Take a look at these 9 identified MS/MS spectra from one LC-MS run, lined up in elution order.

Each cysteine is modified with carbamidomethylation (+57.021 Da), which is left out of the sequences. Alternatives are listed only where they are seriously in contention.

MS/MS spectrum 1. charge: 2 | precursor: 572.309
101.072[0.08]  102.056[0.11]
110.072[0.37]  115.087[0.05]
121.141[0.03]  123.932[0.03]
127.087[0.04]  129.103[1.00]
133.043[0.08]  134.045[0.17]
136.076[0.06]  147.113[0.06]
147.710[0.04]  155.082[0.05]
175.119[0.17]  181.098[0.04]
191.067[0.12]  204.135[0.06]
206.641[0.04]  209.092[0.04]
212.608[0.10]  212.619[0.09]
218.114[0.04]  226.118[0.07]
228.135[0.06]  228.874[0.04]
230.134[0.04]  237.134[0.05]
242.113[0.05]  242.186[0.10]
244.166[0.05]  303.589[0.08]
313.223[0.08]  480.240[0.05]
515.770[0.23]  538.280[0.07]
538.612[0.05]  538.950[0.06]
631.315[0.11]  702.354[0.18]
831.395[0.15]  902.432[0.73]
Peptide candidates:
  IKAEAAEAANR	firm, 99%
Intensity explained: 36% | Measured neutral mass: 1142.603 Da | Order not shown by the fragments: A6-N10
Identified fragments:
imm(E) 102.056
y1 175.119
b2 242.186
b3 313.223
y10++ 515.770
y6 631.315
y7 702.354
y8 831.395
y9 902.432

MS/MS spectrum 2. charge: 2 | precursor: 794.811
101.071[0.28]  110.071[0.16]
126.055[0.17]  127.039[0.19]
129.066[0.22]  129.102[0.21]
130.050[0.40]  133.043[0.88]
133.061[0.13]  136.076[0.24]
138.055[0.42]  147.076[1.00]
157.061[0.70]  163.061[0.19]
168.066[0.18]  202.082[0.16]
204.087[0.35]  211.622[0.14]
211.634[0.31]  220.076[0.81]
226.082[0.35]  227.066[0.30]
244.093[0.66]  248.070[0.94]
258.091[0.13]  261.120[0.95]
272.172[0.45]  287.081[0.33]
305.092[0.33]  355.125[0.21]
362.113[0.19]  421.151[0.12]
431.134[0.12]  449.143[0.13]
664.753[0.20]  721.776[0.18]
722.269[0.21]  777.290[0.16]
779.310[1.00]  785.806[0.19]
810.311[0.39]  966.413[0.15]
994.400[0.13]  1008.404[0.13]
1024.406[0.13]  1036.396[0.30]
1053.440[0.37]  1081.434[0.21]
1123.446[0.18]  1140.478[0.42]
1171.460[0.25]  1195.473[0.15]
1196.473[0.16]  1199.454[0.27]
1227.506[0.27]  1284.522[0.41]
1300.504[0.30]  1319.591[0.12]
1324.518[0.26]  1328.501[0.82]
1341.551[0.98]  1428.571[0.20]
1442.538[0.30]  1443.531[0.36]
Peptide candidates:
  CSGGSSSRPCYENQ	firm, 99%
Intensity explained: 73% | Protein match: CMRF-35-like molecule 4 (Cd300c2, Q7TSN2) | Taxon: Mus musculus | Measured neutral mass: 1587.607 Da | Order not shown by the fragments: P9-C10
Identified fragments:
imm(Q) 101.071
y1-H2O 129.066
y1-NH3 130.050
a1 133.043
imm(Y) 136.076
y1 147.076
int SGG 202.082
a2 220.076
y2-NH3 244.093
b2 248.070
int PC 258.091
y2 261.120
b3-H2O 287.081
b3 305.092
b4 362.113
a5 421.151
b5-H2O 431.134
b5 449.143
b12++ 664.753
b13++ 721.776
b8 779.310
parent-H2O++ 785.806
y6 810.311
y7 966.413
a10 1008.404
b10 1036.396
y8 1053.440
y9-NH3 1123.446
y9 1140.478
a11 1171.460
b11 1199.454
y10 1227.506
y11 1284.522
a12 1300.504
y12-NH3 1324.518
b12 1328.501
y12 1341.551
y13 1428.571
b13 1442.538
b13 isotope 1443.531

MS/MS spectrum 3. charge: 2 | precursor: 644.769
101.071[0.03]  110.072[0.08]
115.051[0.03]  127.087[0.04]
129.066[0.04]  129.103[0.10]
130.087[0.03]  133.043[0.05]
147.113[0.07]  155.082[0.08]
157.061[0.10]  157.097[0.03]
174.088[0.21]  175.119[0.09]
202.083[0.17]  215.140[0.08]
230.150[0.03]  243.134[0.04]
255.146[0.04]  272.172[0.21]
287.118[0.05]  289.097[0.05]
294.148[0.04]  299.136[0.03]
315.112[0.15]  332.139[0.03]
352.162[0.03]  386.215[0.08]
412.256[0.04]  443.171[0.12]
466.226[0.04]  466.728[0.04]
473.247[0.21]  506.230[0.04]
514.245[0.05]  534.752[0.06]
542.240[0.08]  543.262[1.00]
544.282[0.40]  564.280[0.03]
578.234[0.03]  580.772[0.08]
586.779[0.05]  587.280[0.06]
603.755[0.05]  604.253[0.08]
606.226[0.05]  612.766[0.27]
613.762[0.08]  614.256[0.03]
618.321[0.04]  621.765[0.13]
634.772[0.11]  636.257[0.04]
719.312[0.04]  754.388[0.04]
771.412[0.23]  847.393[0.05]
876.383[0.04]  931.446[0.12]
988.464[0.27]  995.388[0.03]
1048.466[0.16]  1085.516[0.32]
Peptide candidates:
  (pyro)-QENNHLM(ox)EM(ox)K	good, 90%
Intensity explained: 16% | Protein match: Rho-associated protein kinase 2 (Rock2, P70336) | Taxon: Mus musculus | Measured neutral mass: 1287.523 Da | Order not shown by the fragments: Q1-E2, N3-H5, M7-E8
Identified fragments:
imm(Q) 101.071
imm(H) 110.072
y1-H2O 129.103
y1-NH3 130.087
y1 147.113
y2-CH4SO 230.150
y2 294.148
y4-CH4SO 506.230
a5 578.234
b5 606.226
parent-CH4SO++ 612.766
parent-NH3++ 636.257
b6 719.312
b8 995.388
y8 1048.466
Probable co-eluting peptide: NSPGCQVASNPR, charge 2, m/z 643.80; its peaks: y1 175.119, b2 202.083, y2 272.172, b3 299.136, y3 386.215, y4 473.247, y5 544.282, y7 771.412, y8 931.446, y9 988.464, y10 1085.516

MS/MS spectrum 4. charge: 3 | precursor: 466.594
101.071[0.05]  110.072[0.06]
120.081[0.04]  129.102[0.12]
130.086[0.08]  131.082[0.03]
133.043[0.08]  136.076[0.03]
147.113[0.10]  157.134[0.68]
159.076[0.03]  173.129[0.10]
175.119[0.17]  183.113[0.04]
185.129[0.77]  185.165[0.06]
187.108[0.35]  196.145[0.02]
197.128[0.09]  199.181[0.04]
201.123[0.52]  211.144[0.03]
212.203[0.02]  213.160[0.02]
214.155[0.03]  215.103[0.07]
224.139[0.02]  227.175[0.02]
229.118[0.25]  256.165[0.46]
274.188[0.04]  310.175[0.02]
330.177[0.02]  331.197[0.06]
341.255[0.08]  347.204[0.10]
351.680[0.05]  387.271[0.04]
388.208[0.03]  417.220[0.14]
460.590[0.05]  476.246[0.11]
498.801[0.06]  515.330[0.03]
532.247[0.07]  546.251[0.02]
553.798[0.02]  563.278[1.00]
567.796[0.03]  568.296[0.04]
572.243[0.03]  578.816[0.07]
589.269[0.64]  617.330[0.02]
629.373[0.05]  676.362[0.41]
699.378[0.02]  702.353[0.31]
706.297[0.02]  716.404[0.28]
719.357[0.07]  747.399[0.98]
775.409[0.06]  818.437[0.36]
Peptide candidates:
  QLCGNNIRPVVK	good, 90%
Intensity explained: 9% | Protein match: Myoferlin (Myof, Q69ZN7) | Taxon: Mus musculus | Measured neutral mass: 1396.760 Da | Order not shown by the fragments: Q1-L2, G4-P9
Identified fragments:
a1 101.071
y1-H2O 129.102
y1-NH3 130.086
imm(C(cam)) 133.043
y1 147.113
y3++ 173.129
a2 214.155
b2-H2O 224.139
parent-H2O+++ 460.590
y9++ 498.801
b10-H2O++ 567.796
b10-NH3++ 568.296
y10++ 578.816
b11-H2O++ 617.330
Probable co-eluting peptide: LAAISEATR, charge 2, m/z 466.26; its peaks: y1 175.119, b2 185.129, b3 256.165, y3 347.204, y4 476.246, y5 563.278, y6 676.362, y7 747.399, y8 818.437

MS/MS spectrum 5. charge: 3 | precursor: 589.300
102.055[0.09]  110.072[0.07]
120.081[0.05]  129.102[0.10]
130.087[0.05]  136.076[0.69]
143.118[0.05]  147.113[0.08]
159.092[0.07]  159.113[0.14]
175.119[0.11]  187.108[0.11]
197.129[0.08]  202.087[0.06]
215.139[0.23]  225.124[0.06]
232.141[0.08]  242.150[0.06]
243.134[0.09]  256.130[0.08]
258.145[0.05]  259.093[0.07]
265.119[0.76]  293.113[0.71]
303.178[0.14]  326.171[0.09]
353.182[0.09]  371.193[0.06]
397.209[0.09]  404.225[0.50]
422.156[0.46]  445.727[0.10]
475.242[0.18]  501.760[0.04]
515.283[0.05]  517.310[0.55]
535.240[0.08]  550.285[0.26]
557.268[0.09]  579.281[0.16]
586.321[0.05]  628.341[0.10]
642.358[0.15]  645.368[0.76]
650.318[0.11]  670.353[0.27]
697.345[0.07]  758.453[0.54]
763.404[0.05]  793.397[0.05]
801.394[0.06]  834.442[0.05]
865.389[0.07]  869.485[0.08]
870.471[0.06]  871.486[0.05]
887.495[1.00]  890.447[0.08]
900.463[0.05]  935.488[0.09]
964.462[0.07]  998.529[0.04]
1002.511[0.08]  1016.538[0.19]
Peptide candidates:
  VSSVASSALVSSLHM(ox)M(ox)K	good, 90%
Intensity explained: 9% | Protein match: Coatomer subunit gamma-2 (Copg2, Q9QXK3) | Taxon: Mus musculus | Measured neutral mass: 1764.878 Da | Order not shown by the fragments: V1-S2, S3-V4, A5-L9, S11-M16
Identified fragments:
imm(H) 110.072
y1-H2O 129.102
y1-NH3 130.087
y1 147.113
a2 159.113
b2 187.108
b3-H2O 256.130
y13++ 697.345
b16-H2O++ 801.394
y7 865.389
y8-CH4SO 900.463
y8 964.462
Probable co-eluting peptide: EITALAPSTM(ox)K, charge 2, m/z 589.31; its peaks: b2 243.134, y5 579.281, y6 650.318, y7 763.404, y8 834.442, y9 935.488

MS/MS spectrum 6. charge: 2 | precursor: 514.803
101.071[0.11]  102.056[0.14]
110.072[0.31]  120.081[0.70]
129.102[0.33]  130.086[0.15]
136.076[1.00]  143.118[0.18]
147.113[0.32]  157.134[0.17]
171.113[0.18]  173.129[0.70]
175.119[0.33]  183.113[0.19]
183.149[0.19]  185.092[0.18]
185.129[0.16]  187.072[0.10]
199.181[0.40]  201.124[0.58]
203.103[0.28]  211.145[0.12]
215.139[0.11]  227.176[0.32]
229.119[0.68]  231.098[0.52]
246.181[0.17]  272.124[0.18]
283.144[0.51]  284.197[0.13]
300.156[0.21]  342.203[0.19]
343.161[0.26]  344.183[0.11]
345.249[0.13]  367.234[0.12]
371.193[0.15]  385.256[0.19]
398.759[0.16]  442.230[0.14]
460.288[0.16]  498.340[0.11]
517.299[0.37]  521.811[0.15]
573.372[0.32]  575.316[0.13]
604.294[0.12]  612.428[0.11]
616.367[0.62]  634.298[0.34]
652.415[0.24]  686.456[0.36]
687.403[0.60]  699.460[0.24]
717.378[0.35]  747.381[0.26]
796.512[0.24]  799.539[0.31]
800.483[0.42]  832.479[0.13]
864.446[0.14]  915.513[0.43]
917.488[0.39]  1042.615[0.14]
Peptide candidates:
  IDLAVGDVVK	firm, 99%
Intensity explained: 33% | Protein match: Fermitin family homolog 3 (Fermt3, Q8K1B8) | Taxon: Mus musculus | Measured neutral mass: 1027.591 Da | Order not shown by the fragments: G6-D7
Identified fragments:
y1-H2O 129.102
y1-NH3 130.086
y1 147.113
a2 201.124
b2 229.119
y2 246.181
int VGD 272.124
int DLA 300.156
b3 342.203
int AVGD 343.161
y3 345.249
int VGDV 371.193
y5 517.299
y6 616.367
y7 687.403
y8 800.483
y9 915.513
Probable co-eluting peptide: IGLINDMVR, charge 2, m/z 515.79; its peaks: b2 171.113, y1 175.119, b3 284.197, y5 634.298, y6 747.381, y8 917.488

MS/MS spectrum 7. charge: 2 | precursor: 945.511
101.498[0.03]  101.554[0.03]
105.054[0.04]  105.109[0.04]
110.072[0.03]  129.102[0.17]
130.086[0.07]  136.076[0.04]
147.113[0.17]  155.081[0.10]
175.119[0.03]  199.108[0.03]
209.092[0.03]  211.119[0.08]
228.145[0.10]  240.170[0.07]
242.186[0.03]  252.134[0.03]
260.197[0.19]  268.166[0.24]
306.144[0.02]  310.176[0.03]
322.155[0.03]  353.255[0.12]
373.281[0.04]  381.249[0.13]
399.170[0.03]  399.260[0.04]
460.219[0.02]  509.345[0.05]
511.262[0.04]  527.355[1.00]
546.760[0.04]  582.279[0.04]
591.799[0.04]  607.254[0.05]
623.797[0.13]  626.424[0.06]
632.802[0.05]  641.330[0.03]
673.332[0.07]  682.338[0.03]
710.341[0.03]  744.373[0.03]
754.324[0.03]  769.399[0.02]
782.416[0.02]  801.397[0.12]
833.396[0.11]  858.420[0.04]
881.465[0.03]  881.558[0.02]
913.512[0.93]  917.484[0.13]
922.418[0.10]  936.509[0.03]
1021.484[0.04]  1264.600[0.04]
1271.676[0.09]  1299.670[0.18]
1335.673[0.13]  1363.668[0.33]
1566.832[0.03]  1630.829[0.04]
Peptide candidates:
  ARPGEITGYM(ox)ATVPGLLK	firm, 99%
Intensity explained: 74% | Protein match: Myeloid-associated differentiation marker (Myadm, O35682) | Taxon: Mus musculus | Measured neutral mass: 1889.007 Da | Order not shown by the fragments: A1-R2, P3-E5, I6-G8, Y9-M10, P14-G15
Identified fragments:
y1-H2O 129.102
y1-NH3 130.086
imm(Y) 136.076
y1 147.113
int PG 155.081
b2-NH3 211.119
b2 228.145
y2-H2O 242.186
y2 260.197
int PGL 268.166
y3 373.281
int PGLL 381.249
b5 511.262
y5 527.355
b10++ 546.760
b11++ 582.279
b12-H2O++ 623.797
y6 626.424
b12++ 632.802
b13-H2O++ 673.332
b13++ 682.338
b8 782.416
parent-CH4SO++ 913.512
parent-H2O++ 936.509
b12 1264.600
b13-CH4SO 1299.670
a13 1335.673
b13 1363.668
b16-CH4SO 1566.832
b16 1630.829

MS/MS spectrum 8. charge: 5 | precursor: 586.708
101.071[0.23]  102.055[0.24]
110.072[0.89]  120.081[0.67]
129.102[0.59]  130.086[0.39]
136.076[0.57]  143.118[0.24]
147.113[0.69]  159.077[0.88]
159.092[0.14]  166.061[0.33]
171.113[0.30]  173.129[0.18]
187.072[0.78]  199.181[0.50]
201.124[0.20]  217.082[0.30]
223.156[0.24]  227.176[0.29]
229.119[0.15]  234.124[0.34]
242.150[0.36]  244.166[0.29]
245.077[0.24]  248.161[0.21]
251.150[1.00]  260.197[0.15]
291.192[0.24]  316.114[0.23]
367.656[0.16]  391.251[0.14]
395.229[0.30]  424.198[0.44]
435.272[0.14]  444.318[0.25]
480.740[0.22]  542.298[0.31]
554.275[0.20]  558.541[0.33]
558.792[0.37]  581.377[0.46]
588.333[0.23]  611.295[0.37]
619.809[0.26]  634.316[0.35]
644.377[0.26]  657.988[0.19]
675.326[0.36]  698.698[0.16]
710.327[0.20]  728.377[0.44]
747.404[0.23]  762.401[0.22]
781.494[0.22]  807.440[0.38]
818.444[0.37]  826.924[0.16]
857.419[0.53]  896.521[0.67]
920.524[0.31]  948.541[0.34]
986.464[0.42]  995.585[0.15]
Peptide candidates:
  KPTGLFYLLDEESNFPHATSHTLLAK	good, 90%
Intensity explained: 27% | Protein match: Unconventional myosin-IXb (Myo9b, Q9QY06) | Taxon: Mus musculus | Measured neutral mass: 2928.504 Da | Order not shown by the fragments: K1-F6, L9-E11, S13-F15, P16-T22, L23-A25
Identified fragments:
imm(E) 102.055
imm(H) 110.072
imm(F) 120.081
y1-H2O 129.102
y1-NH3 130.086
imm(Y) 136.076
y1 147.113
y2-NH3 201.124
y4 444.318
y11++ 588.333
b6 644.377
y14++ 762.401
b7 807.440
y15++ 826.924
b8 920.524
Probable co-eluting peptide: DAEEWFFTK, charge 2, m/z 586.77; its peaks: b2 187.072, y2 248.161, b3 316.114, y3 395.229, y4 542.298, y5 728.377, y6 857.419, y7 986.464

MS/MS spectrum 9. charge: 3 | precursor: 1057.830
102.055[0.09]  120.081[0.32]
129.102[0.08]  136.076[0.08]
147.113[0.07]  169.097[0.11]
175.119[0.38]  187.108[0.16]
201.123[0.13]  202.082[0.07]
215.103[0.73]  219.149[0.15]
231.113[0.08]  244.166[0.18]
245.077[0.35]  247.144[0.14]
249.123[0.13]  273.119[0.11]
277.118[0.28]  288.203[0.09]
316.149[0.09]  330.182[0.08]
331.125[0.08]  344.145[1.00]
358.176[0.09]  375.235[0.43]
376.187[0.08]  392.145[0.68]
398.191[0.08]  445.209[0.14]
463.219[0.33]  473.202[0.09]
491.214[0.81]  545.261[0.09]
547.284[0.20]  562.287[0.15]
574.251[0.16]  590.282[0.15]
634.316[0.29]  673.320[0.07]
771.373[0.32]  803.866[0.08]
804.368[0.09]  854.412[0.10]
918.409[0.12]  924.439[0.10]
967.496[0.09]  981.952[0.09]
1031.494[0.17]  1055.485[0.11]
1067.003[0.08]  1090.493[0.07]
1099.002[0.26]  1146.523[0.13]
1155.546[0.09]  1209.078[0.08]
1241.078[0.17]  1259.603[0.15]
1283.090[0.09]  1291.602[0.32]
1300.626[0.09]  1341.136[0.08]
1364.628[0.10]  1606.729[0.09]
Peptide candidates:
  VDEFVTGNLSFDQINQAFDLM(ox)HSGDSIR	firm, 99%
Intensity explained: 89% | Protein match: Alcohol dehydrogenase class-3 (Adh5, P28474) | Taxon: Mus musculus | Measured neutral mass: 3170.468 Da | Order not shown by the fragments: V1-D2, G7-N8, Q13-I14, N15-Q16, A17-F18, G24-D25
Identified fragments:
imm(E) 102.055
imm(F) 120.081
y1 175.119
a2 187.108
int VT 201.123
b2 215.103
int FV-CO 219.149
int DE 245.077
int FV 247.144
int EF-CO 249.123
int TGN 273.119
int EF 277.118
y2 288.203
a3 316.149
b3 344.145
int EFV-H2O 358.176
y3 375.235
int EFV 376.187
int DEF 392.145
a4 463.219
b4-H2O 473.202
b4 491.214
y5 547.284
a5 562.287
b5 590.282
y6 634.316
b6-H2O 673.320
y7 771.373
y14++ 803.866
y14++ isotope 804.368
y8-CH4SO 854.412
y8 918.409
y16++ 924.439
y9-CH4SO 967.496
y17++ 981.952
y9 1031.494
y18++ 1055.485
y19-CH4SO++ 1067.003
y19-NH3++ 1090.493
y19++ 1099.002
y10 1146.523
y20++ 1155.546
y22-CH4SO++ 1209.078
y22++ 1241.078
y23-CH4SO++ 1259.603
y23-NH3++ 1283.090
y23++ 1291.602
y12-CH4SO 1300.626
y24++ 1341.136
y12 1364.628
y14 1606.729

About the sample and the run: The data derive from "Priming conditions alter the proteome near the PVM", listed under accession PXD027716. The sample was taken from Mus musculus. Methanol-fixed infected cells (2 h post-infection) stained for GBP2 and T. gondii; AutoSTOMP 2-photon photo-biotinylation of target regions; urea/SDS lysis, streptavidin bead enrichment, SDS elution, trypsin digestion; label-free LC-MS/MS on Q Exactive HF. Recorded for this sample: strain: T. gondii ME49 expressing GFP and luciferase; material: bone marrow-derived dendritic cells; treatment: Toxoplasma gondii infection; time: 2 h post-infection. Protease: trypsin. Measured on Q Exactive HF (HCD).